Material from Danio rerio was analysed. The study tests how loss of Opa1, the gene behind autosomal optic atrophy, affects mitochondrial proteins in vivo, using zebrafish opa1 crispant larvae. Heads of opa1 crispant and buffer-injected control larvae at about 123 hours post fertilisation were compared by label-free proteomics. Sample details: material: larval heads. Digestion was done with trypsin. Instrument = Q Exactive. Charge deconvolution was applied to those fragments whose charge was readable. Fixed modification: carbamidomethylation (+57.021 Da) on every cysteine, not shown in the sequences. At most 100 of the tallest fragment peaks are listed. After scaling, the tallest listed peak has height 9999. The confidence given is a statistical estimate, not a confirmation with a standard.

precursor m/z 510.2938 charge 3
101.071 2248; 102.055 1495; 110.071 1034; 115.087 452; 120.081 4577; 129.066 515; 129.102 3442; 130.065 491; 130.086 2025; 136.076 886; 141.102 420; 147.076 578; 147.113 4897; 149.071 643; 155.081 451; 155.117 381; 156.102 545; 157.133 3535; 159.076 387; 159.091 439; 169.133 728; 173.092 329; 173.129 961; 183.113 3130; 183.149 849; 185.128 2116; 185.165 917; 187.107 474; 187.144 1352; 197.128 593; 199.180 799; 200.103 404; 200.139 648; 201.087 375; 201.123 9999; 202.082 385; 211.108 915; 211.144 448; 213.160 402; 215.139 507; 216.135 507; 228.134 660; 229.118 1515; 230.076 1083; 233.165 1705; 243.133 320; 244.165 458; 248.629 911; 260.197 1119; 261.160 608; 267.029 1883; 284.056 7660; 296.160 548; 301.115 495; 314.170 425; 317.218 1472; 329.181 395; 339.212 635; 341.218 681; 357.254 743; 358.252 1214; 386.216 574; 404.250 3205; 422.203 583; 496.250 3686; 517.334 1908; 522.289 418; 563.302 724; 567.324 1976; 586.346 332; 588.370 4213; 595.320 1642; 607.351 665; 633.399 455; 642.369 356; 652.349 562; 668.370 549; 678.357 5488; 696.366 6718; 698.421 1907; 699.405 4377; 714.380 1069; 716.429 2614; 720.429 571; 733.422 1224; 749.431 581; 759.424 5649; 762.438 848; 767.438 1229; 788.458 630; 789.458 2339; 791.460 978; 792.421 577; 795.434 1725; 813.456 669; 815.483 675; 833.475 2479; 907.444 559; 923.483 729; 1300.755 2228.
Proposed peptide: EVERVTVQALSGLK
Confidence: 99%
Formula: C66H117N19O22; Monoisotopic mass: 1527.8621 Da; Precursor mass error: -1.6 ppm; Matched intensity: 49%; Bond coverage: 9 of 13; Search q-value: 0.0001; From protein: Creatine kinase S-type, mitochondrial isoform X2 (ckmt2b, A0AC58JL81); Position in protein: 182-195; Organism: Danio rerio; Observed mass: 1527.860 Da; Stretches of unproven order: E1-V2, E3-T6
Explained peaks:
ion	m/z
Q immonium	101.071
a(1)+	102.055
y(1)-H2O+	129.102
y(1)-NH3+	130.086
y(1)+	147.113
AL-CO internal	157.133
AL internal	185.128
QA internal	200.103
VQ-CO internal	200.139
a(2)+	201.123
b(2)-H2O+	211.108
VQ internal	228.134
b(2)+	229.118
b(4)-H2O++	248.629
y(2)+	260.197
y(3)+	317.218
TVQ internal	329.181
y(4)+	404.250
b(4)-H2O+	496.250
y(5)+	517.334
y(6)+	588.370
b(5)-H2O+	595.320
y(12)-NH3++	642.369
b(6)-H2O+	696.366
y(7)-H2O+	698.421
y(7)-NH3+	699.405
b(6)+	714.380
y(7)+	716.429
b(7)-H2O+	795.434
y(12)+	1300.755